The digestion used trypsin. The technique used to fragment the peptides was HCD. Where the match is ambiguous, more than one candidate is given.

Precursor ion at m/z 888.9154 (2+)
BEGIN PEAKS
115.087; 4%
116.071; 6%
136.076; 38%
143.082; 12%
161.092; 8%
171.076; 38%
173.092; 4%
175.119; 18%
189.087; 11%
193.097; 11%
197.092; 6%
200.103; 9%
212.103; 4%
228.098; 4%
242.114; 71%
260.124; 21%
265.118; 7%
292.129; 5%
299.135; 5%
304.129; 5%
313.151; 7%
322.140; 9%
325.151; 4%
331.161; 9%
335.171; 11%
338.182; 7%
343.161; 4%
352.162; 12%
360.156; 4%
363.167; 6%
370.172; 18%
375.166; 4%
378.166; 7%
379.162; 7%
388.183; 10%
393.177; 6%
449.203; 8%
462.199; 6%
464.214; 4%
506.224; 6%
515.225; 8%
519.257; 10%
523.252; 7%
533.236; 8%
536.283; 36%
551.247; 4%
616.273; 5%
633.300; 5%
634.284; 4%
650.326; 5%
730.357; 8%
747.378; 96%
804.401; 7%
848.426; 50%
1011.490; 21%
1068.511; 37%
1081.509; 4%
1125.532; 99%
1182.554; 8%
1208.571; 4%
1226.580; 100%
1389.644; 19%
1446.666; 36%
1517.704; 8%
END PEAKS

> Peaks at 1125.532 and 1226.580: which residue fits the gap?
The separation is 101.048, consistent with threonine (T) at residue mass 101.048.

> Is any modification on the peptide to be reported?
The answer is no.

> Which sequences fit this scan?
{"STAAGYTGGYTPNPTYR": "near certain"}

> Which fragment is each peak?
175.119 -> y(1)+ | 338.182 -> y(2)+ | 536.283 -> y(4)+ | 650.326 -> y(5)+ | 747.378 -> y(6)+ | 848.426 -> y(7)+ | 1011.490 -> y(8)+ | 1068.511 -> y(9)+ | 1125.532 -> y(10)+ | 1226.580 -> y(11)+ | 1389.644 -> y(12)+ | 1446.666 -> y(13)+ | 1517.704 -> y(14)+ | 189.087 -> b(2)+ | 260.124 -> b(3)+ | 331.161 -> b(4)+ | 388.183 -> b(5)+ | 551.247 -> b(6)+ | 519.257 -> y(4)-NH3+ | 633.300 -> y(5)-NH3+ | 730.357 -> y(6)-NH3+ | 1208.571 -> y(11)-H2O+ | 171.076 -> b(2)-H2O+ | 242.114 -> b(3)-H2O+ | 313.151 -> b(4)-H2O+ | 370.172 -> b(5)-H2O+ | 533.236 -> b(6)-H2O+ | 634.284 -> b(7)-H2O+ | 161.092 -> a(2)+ | 523.252 -> a(6)+ | 115.087 -> internal AA-CO | 143.082 -> internal AA | 173.092 -> internal TA | 200.103 -> internal AAG | 212.103 -> internal PN | 265.118 -> internal YT | 292.129 -> internal AGY | 304.129 -> internal GYT-H2O | 322.140 -> internal GYT | 363.167 -> internal AAGY | 379.162 -> internal GYTG | 393.177 -> internal AGYT | 136.076 -> imm(Y)

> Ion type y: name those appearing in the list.
y1, y2, y4, y5, y6, y7, y8, y9, y10, y11, y12, y13 and y14.